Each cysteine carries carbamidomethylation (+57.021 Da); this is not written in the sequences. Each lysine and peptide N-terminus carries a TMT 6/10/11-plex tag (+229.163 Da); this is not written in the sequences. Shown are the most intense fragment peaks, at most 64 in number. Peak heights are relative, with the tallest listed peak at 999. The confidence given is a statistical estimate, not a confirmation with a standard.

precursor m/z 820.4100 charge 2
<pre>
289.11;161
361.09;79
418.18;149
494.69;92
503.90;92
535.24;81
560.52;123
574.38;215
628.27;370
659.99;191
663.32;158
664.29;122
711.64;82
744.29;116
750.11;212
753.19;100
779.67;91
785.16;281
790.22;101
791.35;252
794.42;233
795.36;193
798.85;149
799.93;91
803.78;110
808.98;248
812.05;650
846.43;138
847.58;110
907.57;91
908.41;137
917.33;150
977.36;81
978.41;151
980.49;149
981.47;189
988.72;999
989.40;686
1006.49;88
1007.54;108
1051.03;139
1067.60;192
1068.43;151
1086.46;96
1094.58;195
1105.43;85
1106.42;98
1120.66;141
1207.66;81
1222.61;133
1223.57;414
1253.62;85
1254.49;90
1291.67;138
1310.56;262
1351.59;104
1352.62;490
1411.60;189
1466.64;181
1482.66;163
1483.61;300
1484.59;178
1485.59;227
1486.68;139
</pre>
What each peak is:
ion	m/z
y2	289.11
y3	418.18
y6	846.43
y7	977.36
y8	1105.43
b3	535.24
b4	663.32
b5	794.42
b6	980.49
b8	1222.61
b9	1351.59
Candidate: TGFQMWLEENR - 99%
Elemental formula: C70[13C]4H111N18[15N]O21S; Explained intensity: 12%; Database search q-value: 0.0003; From protein: WD repeat and HMG-box DNA-binding protein 1 (WDHD1, O75717); Location: 1020-1030; Precursor neutral mass: 1638.805 Da; Order not fixed by the main ion series: T1-F3, L7-E8, N10-R11

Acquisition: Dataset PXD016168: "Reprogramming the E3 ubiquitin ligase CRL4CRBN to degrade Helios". The sample analysed here came from Homo sapiens. Sample conditions: run type: fraction series; strain: Jurkat; material: cells; health: T-cell acute lymphoblastic leukemia cell line; time: 4 hours; tmt channels: vehicle (DMSO) x3, ALV1 1 µM, ALV2 1 µM; fraction: 5. Protease: trypsin. Acquisition details: instrument Orbitrap Fusion Lumos, fragmentation CID. Low-resolution MS/MS; allow 0.5 m/z on fragment masses.